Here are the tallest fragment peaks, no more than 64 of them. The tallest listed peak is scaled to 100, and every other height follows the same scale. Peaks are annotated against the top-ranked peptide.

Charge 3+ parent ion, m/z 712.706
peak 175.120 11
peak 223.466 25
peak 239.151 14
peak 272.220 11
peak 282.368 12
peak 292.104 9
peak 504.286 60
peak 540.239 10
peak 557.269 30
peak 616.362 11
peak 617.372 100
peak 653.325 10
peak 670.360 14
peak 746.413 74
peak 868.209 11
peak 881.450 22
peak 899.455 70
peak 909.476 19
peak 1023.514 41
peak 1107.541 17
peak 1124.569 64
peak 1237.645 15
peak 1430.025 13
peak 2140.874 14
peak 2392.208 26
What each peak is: {"y1 +R": 175.12, "y4 +SKN": 504.29, "y5 +I": 617.37, "y6 +E": 746.41, "y7 +Y": 909.48, "y8 +N": 1023.51, "y9 +T": 1124.57, "y10 +L": 1237.65, "b5": 557.27, "b6 +L": 670.36, "b8 +QT": 899.46, "y9-NH3": 1107.54, "b2-H2O": 239.15, "b5-NH3": 540.24, "b6-NH3": 653.33, "b8-H2O": 881.45}
Top hit: KQDANLQTLTNYEISKNR (prob. 0.99)
Mods: none; Calculated monoisotopic mass: 2135.0971 Da; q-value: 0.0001; Observed mass: 2135.096 Da

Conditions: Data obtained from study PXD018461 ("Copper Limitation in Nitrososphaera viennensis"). The sample was prepared from Nitrososphaera viennensis EN76. The peptides result from digestion with trypsin. Recorded on Q Exactive Plus. Peaks come from MaxQuant's processed lists, in which most multiply charged fragments are given as 1+.